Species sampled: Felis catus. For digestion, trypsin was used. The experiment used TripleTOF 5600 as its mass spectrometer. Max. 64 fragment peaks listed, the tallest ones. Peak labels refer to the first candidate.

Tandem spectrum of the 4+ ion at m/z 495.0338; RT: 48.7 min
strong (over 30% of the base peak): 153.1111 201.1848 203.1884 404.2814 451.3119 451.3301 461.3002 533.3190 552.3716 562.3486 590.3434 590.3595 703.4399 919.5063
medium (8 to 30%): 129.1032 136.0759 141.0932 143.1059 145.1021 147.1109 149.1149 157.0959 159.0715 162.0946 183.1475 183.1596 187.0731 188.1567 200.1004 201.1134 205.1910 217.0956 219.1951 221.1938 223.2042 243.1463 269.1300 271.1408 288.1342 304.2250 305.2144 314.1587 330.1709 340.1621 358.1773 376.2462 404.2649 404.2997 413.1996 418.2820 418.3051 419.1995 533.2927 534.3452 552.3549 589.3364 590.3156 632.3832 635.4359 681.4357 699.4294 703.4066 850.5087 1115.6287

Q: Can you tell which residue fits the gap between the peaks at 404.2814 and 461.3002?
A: The gap is 57.0188, which matches glycine (G), residue mass 57.0215.

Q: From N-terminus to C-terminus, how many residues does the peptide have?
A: The peptide has 14 residues.

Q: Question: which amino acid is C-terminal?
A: Lysine [K].

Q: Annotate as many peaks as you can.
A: 451.3119 -> y1 +K(itraq8), 552.3716 -> y2 +T, 699.4294 -> y3 +F, 404.2814 -> b1 +(itraq8)-V, 461.3002 -> b2 +G, 590.3434 -> b3 +E, 703.4399 -> b4 +I, 850.5087 -> b5 +F, 534.3452 -> y2-18, 681.4357 -> y3-18, 919.5063 -> b6-18, 562.3486 -> a3, 271.1408 -> internal AAGA, 305.2144 -> cleaved tag

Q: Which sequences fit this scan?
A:
#1 (itraq8)-VGEIFSAAGAAFTK(itraq8) 99%

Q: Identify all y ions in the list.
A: y1, y2 and y3.